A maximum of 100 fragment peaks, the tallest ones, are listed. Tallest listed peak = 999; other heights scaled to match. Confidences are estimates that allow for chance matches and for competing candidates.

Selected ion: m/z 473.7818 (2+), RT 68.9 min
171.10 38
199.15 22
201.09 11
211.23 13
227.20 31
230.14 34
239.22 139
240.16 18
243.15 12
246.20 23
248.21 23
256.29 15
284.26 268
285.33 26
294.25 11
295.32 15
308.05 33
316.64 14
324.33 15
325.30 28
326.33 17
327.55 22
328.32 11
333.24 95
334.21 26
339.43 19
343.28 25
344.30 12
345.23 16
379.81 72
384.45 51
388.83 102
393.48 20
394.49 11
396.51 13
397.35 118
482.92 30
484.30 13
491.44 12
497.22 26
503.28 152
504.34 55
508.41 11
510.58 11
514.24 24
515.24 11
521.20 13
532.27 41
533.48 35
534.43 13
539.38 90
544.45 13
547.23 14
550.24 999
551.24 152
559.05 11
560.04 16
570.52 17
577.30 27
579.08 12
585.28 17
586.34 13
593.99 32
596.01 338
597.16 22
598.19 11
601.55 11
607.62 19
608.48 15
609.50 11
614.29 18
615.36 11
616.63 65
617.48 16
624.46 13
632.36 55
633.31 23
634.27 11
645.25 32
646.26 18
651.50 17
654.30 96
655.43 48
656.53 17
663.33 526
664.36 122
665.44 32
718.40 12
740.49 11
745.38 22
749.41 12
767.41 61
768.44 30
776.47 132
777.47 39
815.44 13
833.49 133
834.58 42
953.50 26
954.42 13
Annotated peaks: 248.21 = y2, 550.24 = y5, 663.33 = y6, 776.47 = y7, 388.83 = y7(2+), 833.49 = y8, 171.10 = b2, 284.26 = b3, 397.35 = b4, 230.14 = y2-H2O, 532.27 = y5-H2O, 551.24 = y5 iso1, 664.36 = y6 iso1, 777.47 = y7 iso1, 834.58 = y8 iso1
ID: LGLLSTNTK (confidence 99%)
Molecular formula: C41H75N11O14
Explained intensity: 52%
Bond coverage: 5 of 8
Organism: Bdellovibrio bacteriovorus
Residues the ladder does not order: S5-N7, T8-K9

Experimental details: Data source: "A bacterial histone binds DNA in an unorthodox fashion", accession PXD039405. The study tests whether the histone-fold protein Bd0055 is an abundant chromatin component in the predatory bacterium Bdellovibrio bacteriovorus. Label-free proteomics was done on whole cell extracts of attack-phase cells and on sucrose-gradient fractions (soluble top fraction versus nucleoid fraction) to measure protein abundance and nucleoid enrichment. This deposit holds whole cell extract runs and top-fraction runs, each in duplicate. Proteins were proteolysed with trypsin. Fragmented by CID. The fragment scans are low resolution (about ±0.5 m/z).